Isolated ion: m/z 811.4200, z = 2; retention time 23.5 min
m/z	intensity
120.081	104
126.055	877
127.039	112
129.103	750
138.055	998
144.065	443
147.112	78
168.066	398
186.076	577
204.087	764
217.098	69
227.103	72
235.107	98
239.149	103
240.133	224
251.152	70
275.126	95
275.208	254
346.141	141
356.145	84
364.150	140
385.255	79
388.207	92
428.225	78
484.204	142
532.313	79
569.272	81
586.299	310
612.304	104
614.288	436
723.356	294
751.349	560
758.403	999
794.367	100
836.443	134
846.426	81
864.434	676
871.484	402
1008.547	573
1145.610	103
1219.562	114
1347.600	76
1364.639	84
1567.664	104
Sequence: FSELHHLPEEQKK [confident]
PTMs: none
Calculated mass: 1620.8260 Da
Precursor mass error: -0.3 ppm
Matched intensity: 58%
Bonds covered: 10 of 12
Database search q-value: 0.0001
Source protein: EF-hand domain-containing protein (DPMN_065613, A0A9D3YSH6)
Location: 37-49
Organism: Dreissena polymorpha
Neutral mass: 1620.825 Da
Order not shown by the fragments: F1-S2, P8-E9
Matched peaks:
immonium F	120.081
y1-H2O	129.103
y1	147.112
b2-H2O	217.098
int(PE)	227.103
b2	235.107
int(LH)	251.152
int(HH)	275.126
y2	275.208
b3-H2O	346.141
int(PEE)	356.145
b3	364.150
y3-H2O	385.255
int(LHH)	388.207
int(PEEQ)	484.204
y4	532.313
a5	586.299
b5	614.288
a6	723.356
b6	751.349
y6	758.403
a7	836.443
b7-H2O	846.426
b7	864.434
y7	871.484
y8	1008.547
y9	1145.610
b10	1219.562

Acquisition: The biological source of the sample is Dreissena polymorpha. Protease used: trypsin. The peptides were measured on Q Exactive HF.